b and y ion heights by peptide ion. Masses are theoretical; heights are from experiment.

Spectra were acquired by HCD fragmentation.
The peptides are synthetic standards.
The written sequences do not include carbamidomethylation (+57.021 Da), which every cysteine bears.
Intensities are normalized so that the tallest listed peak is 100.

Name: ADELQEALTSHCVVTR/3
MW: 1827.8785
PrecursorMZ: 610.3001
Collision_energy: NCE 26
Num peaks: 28
175.119 2 y1
187.071 45 b2
276.167 3 y2
316.114 56 b3
375.235 3 y3
386.200 5 y6^2
429.198 18 b4
429.716 8 y7^2
474.303 3 y4
480.240 25 y8^2
536.782 24 y9^2
557.257 5 b5
572.301 44 y10^2
598.283 1 b11^2
634.334 9 y5
636.822 80 y11^2
686.299 4 b6
700.851 100 y12^2
757.393 64 y13^2
771.393 6 y6
821.914 44 y14^2
858.425 8 y7
870.420 3 b8
879.428 15 y15^2
959.473 12 y8
1072.557 4 y9
1143.594 3 y10
1272.636 1 y11

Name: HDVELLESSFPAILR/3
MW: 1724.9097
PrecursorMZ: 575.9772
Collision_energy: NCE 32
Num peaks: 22
175.119 10 y1
253.093 6 b2
285.192 31 y5^2
288.203 3 y2
297.648 2 b5^2
352.162 4 b3
354.190 6 b6^2
358.726 5 y6^2
401.287 5 y3
418.711 6 b7^2
472.324 11 y4
481.204 14 b4
569.377 100 y5
594.288 46 b5
707.372 35 b6
716.445 17 y6
803.477 13 y7
836.415 11 b7
890.509 22 y8
923.447 2 b8
1010.479 4 b9
1019.552 8 y9

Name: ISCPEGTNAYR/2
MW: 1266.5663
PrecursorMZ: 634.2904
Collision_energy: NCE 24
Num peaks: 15
175.119 2 y1
201.123 4 b2
338.182 2 y2
361.154 10 b3
454.217 23 y8^2
523.262 2 y4
534.232 88 y9^2
577.748 7 y10^2
587.249 1 b5
624.310 1 y5
681.331 11 y6
810.374 5 y7
907.427 100 y8
1067.458 10 y9
1154.490 5 y10

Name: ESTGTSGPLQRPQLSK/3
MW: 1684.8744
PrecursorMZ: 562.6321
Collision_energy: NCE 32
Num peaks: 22
147.113 10 y1
217.082 7 b2
234.145 17 y2
286.674 1 y5^2
347.229 5 y3
364.724 2 y6^2
428.754 3 y7^2
475.287 1 y4
533.822 33 y9^2
562.333 68 y10^2
572.340 10 y5
605.849 100 y11^2
656.373 38 y12^2
684.883 59 y13^2
728.441 8 y6
735.407 29 y14^2
778.923 6 y15^2
856.500 8 y7
969.584 3 y8
1066.637 6 y9
1123.658 4 y10
1210.690 3 y11

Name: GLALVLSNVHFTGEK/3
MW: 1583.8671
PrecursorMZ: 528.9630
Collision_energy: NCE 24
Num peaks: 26
147.113 2 y1
171.113 35 b2
242.150 38 b3
276.155 1 y2
333.177 2 y3
355.234 11 b4
359.680 1 y6^2
409.214 1 y7^2
434.225 3 y4
454.302 7 b5
466.235 4 y8^2
509.751 27 y9^2
566.293 75 y10^2
567.386 1 b6
581.293 4 y5
615.828 100 y11^2
654.419 1 b7
672.370 52 y12^2
707.888 80 y13^2
718.352 9 y6
764.430 1 y14^2
817.420 2 y7
931.463 3 y8
1018.495 9 y9
1131.579 5 y10
1230.648 1 y11

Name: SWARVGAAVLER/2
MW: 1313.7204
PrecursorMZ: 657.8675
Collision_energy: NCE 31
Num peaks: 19
175.119 100 y1
274.119 32 b2
304.162 6 y2
345.156 8 b3
400.214 20 b8^2
449.748 9 b9^2
485.793 7 y9^2
501.257 18 b4
516.314 3 y4
521.312 11 y10^2
587.351 8 y5
600.325 4 b5
715.410 45 y7
728.384 8 b7
799.421 22 b8
814.478 46 y8
898.489 50 b9
1011.573 22 b10
1140.616 55 b11

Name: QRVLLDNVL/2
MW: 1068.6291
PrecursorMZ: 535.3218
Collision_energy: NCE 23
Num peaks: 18
132.102 12 y1
231.170 9 y2
285.167 3 b2
305.705 1 b5^2
345.213 2 y3
363.219 3 b6^2
384.235 2 b3
420.240 75 b7^2
460.240 3 y4
469.775 62 b8^2
497.319 9 b4
573.324 2 y5
610.404 15 b5
686.408 1 y6
725.430 14 b6
785.477 1 y7
839.473 100 b7
938.542 21 b8

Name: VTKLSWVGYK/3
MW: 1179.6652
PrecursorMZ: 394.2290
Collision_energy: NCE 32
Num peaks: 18
147.113 89 y1
201.123 12 b2
233.637 3 y4^2
310.176 30 y2
329.218 4 b3
358.211 1 b6^2
367.198 100 y3
370.192 2 y6^2
442.302 5 b4
466.266 47 y4
490.782 11 y8^2
529.334 4 b5
541.306 8 y9^2
652.345 14 y5
715.414 6 b6
739.377 36 y6
852.461 61 y7
980.556 2 y8

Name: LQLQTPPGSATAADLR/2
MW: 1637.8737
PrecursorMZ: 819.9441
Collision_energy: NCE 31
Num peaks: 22
175.119 2 y1
242.150 48 b2
288.203 26 y2
355.234 12 b3
403.230 1 y3
474.267 1 y4
479.751 3 y10^2
483.293 3 b4
528.278 35 y11^2
545.304 1 y5
578.801 3 y12^2
584.340 6 b5
646.352 2 y6
681.393 1 b6
717.389 2 y7
804.421 2 y8
861.442 5 y9
958.495 15 y10
1055.548 100 y11
1156.596 23 y12
1284.654 7 y13
1397.738 6 y14

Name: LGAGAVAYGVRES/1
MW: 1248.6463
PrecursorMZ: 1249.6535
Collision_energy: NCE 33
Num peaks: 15
242.150 12 b3
299.171 51 b4
370.208 92 b5
391.194 54 y3
469.277 51 b6
540.314 49 b7
547.283 32 y5
703.377 21 b8
710.347 32 y6
760.399 41 b9
781.384 34 y7
859.467 19 b10
1015.568 100 b11
1079.548 25 y11
1144.611 87 b12